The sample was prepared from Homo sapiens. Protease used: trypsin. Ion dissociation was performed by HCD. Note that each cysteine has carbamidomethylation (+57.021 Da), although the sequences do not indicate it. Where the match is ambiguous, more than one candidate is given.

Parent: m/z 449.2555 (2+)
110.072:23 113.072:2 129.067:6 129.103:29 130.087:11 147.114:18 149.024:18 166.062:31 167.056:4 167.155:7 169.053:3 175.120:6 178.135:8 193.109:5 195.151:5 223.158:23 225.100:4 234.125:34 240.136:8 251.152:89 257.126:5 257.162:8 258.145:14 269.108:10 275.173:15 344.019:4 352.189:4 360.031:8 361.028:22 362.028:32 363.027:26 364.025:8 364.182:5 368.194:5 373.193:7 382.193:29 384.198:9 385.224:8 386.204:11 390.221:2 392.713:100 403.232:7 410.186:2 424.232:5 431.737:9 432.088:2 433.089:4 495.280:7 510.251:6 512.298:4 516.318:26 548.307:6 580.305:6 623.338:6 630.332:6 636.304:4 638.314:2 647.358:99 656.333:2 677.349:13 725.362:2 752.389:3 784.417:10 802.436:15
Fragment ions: 147.114 y1; 275.173 y2; 403.232 y3; 516.318 y4; 647.358 y5; 784.417 y6; 392.713 y6^2+; 251.152 b2; 382.193 b3; 495.280 b4; 623.338 b5; 129.103 y1-H2O; 130.087 y1-NH3; 257.162 y2-H2O; 258.145 y2-NH3; 385.224 y3-H2O; 386.204 y3-NH3; 630.332 y5-NH3; 384.198 y6-NH3^2+; 364.182 b3-H2O; 223.158 a2; 257.126 QQ internal; 269.108 HM internal; 373.193 MLQ internal; 510.251 HMLQ internal; 110.072 immonium H
Suggested sequence: LHMLQQK (99%)
PTMs: none; Chemical formula: C39H68N12O10S; Share of listed intensity explained: 64%; Bond coverage: 6 of 6; From protein: Transient receptor potential cation channel subfamily V member 5 (TRPV5, Q9NQA5); Residues: 36-42; Species: Homo sapiens; Measured neutral mass: 896.496 Da; Residues the ladder does not order: none